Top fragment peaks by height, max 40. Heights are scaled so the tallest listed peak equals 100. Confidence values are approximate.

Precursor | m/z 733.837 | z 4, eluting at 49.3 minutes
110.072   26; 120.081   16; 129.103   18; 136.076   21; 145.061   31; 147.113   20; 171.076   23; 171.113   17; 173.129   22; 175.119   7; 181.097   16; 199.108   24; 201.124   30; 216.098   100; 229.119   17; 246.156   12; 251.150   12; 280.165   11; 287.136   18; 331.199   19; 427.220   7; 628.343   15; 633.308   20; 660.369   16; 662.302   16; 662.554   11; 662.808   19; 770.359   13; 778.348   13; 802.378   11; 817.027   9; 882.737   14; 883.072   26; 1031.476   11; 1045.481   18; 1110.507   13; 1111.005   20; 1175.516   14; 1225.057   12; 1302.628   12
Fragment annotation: 147.113 -> y_1, 331.199 -> y_3, 633.308 -> y_6, 770.359 -> y_7, 1031.476 -> y_9, 1302.628 -> y_12, 1110.507 -> y_19++, 882.737 -> y_23+++, 145.061 -> b_2, 216.098 -> b_3, 287.136 -> b_4, 129.103 -> y_1-H2O, 171.113 -> internal PT-CO, 173.129 -> internal TV-CO, 181.097 -> internal PT-H2O, 199.108 -> internal PT, 201.124 -> internal TV, 229.119 -> internal VE, 251.150 -> internal LH, 427.220 -> internal PTVE, 110.072 -> Imm-H, 120.081 -> Imm-F, 136.076 -> Imm-Y, 883.072 -> y_23+++ isotope, 1111.005 -> y_19++ isotope
Suggested sequence: SGAAPTVEMDEELHYASLNFHGMNPSK
P(correct): 0.90
Close rivals: none
Mods: none
Share of listed intensity explained: 72%
Source protein: Myeloid cell surface antigen CD33 (CD33, P20138)
Protein positions: 326-352
Organism: Homo sapiens
Precursor neutral mass: 2931.319 Da
Order not shown by the fragments: S1-G2, P5-E8, M9-Y15, A16-L18, N19-F20, G22-N24, P25-S26

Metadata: organism=Homo sapiens. Peptides were fragmented with HCD.